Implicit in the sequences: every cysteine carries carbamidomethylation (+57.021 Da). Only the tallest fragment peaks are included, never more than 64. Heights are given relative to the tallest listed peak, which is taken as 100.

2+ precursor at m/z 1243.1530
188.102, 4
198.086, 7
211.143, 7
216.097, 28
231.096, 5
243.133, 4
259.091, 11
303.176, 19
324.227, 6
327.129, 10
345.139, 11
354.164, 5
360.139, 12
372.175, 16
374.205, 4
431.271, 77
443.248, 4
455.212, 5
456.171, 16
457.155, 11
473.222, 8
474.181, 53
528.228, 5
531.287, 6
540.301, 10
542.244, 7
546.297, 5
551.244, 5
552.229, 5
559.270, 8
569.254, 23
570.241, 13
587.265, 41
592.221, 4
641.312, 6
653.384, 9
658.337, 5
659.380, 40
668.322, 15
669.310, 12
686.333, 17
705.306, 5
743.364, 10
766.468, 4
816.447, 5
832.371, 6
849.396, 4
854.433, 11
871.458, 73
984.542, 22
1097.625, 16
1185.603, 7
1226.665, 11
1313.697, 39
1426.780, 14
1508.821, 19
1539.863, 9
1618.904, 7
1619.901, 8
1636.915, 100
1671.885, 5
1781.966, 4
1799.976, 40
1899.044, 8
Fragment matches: y3+ (431.271); y4+ (546.297); y5+ (659.380); y7+ (871.458); y8+ (984.542); y9+ (1097.625); y10+ (1226.665); y11+ (1313.697); y12+ (1426.780); y13+ (1539.863); y14+ (1636.915); y15+ (1799.976); y16+ (1899.044); b2+ (216.097); b3+ (345.139); b4+ (474.181); b5+ (587.265); b6+ (686.333); b7+ (849.396); y7-NH3+ (854.433); y14-H2O+ (1618.904); y14-NH3+ (1619.901); y15-H2O+ (1781.966); b2-H2O+ (198.086); b3-H2O+ (327.129); b4-H2O+ (456.171); b4-NH3+ (457.155); b5-H2O+ (569.254); b5-NH3+ (570.241); b6-H2O+ (668.322); b6-NH3+ (669.310); b7-NH3+ (832.371); a2+ (188.102); a5+ (559.270); a6+ (658.337); internal PL (211.143); internal TE (231.096); internal EL (243.133); internal EE (259.091); internal PLL (324.227); internal EEL-H2O (354.164); internal TEE (360.139); internal EEL (372.175); internal YPL (374.205); internal LLSE (443.248); internal TEEL (473.222); internal PLLSE (540.301); internal PLLSEI (653.384)
Potential peptides:
- NTEELVYPLLSEIIPDLDQRK (almost certain)
Elemental formula: C111H181N27O37
Precursor mass error: -7.9 ppm
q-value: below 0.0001
Source protein: Heme oxygenase (Fjoh_3937, A5FCX1)
Protein's organism: Flavobacterium johnsoniae
Order not fixed by the main ion series: N1-T2, P15-D16, Q19-K21

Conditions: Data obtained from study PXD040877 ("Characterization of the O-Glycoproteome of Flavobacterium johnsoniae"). The sample was obtained from Flavobacterium johnsoniae UW101. Digestion enzyme: trypsin. Acquisition instrument: Orbitrap Fusion Lumos.